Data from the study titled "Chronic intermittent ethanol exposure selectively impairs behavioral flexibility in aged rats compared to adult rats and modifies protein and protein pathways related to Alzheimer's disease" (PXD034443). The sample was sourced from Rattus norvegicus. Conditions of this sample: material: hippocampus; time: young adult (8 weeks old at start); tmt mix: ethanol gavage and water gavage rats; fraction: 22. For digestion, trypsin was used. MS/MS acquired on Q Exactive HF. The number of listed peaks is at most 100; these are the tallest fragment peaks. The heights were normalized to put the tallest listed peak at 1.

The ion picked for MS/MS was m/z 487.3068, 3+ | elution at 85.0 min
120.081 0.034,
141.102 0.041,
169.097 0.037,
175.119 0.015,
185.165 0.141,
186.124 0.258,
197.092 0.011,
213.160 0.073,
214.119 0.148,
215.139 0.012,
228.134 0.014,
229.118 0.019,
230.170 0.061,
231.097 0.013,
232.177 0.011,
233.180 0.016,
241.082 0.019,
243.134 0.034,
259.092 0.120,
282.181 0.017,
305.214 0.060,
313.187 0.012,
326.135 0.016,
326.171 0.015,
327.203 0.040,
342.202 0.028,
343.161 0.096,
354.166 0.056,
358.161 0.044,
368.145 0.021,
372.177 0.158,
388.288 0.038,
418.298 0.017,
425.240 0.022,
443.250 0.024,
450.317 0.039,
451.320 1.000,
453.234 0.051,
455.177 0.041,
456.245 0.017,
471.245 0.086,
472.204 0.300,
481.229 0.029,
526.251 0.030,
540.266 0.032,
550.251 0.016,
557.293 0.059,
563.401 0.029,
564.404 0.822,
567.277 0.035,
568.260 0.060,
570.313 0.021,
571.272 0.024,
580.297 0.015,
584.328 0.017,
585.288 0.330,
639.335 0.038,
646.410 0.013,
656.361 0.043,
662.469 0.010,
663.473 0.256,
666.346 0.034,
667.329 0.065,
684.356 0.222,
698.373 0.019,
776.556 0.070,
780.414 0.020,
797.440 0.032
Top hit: NVEELVIVLK[+304.2071] - very strong
Chemical formula: C61[13C]7H119N13[15N]2O19
Mass error: +0.2 ppm
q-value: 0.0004
Protein: Coatomer subunit beta (Copb1, P23514)
Precursor neutral mass: 1458.899 Da
Order not fixed by the main ion series: N1-V2
Fragment ions: 451.320: y1 +K[+304.2071] | 564.404: y2 +L | 663.473: y3 +V | 776.556: y4 +I | 214.119: b2 +NV | 343.161: b3 +E | 472.204: b4 +E | 585.288: b5 +L | 684.356: b6 +V | 797.440: b7 +I | 197.092: b2-NH3 | 326.135: b3-NH3 | 455.177: b4-NH3 | 567.277: b5-H2O | 568.260: b5-NH3 | 666.346: b6-H2O | 667.329: b6-NH3 | 780.414: b7-NH3 | 186.124: a2 | 557.293: a5 | 656.361: a6 | 185.165: internal LV-CO | 213.160: internal LV | 215.139: internal EL-CO | 229.118: internal VE | 231.097: internal EE-CO | 241.082: internal EE-H2O | 243.134: internal EL | 259.092: internal EE | 342.202: internal ELV | 354.166: internal EEL-H2O | 358.161: internal VEE | 372.177: internal EEL | 471.245: internal VEEL | 305.214: cleaved tag